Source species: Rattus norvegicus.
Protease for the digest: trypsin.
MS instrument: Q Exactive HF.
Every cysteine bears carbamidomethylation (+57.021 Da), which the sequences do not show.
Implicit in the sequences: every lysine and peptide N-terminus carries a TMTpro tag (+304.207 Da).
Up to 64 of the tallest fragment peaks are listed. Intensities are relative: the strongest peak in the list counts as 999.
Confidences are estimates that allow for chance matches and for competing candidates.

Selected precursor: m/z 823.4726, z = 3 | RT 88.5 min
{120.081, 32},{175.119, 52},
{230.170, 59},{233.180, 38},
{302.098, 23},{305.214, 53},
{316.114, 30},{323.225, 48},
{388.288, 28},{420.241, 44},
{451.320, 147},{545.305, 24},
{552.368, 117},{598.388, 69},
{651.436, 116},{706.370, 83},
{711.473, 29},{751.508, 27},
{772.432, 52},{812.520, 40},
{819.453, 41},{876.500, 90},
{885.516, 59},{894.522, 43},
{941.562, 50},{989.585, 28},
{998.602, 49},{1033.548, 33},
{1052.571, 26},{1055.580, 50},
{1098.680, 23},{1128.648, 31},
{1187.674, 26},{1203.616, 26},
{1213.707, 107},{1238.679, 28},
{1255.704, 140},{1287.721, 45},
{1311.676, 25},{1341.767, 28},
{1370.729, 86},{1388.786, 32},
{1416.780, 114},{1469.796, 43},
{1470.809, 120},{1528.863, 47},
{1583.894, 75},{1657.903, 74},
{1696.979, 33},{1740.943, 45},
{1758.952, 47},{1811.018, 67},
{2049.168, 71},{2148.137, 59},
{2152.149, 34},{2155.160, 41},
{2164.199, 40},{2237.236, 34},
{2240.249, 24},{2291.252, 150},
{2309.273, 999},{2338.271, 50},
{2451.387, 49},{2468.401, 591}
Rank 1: DFKVDQEIINIIQER - 0.99
PTMs: only the fixed ones | Formula: C98[13C]14H184N24[15N]4O33 | Theoretical neutral mass: 2467.3932 Da | Mass error: +1.1 ppm | Matched intensity: 36% | Backbone bonds with an ion: 11 of 14 | Protein's organism: Rattus norvegicus | Neutral mass: 2467.396 Da | Residues the ladder does not order: F2-K3, I12-E14
Peak assignments: 120.081 [immonium F] | 175.119 [y(1)] | 305.214 [intact tag] | 420.241 [b(1)] | 545.305 [y(4)] | 772.432 [y(6)] | 885.516 [y(7)] | 998.602 [y(8)] | 1098.680 [b(4)] | 1213.707 [b(5)] | 1238.679 [y(10)-NH3] | 1255.704 [y(10)] | 1341.767 [b(6)] | 1370.729 [y(11)] | 1469.796 [y(12)] | 1470.809 [b(7)] | 1583.894 [b(8)] | 1696.979 [b(9)] | 1811.018 [b(10)] | 2049.168 [y(14)] | 2468.401 [prec]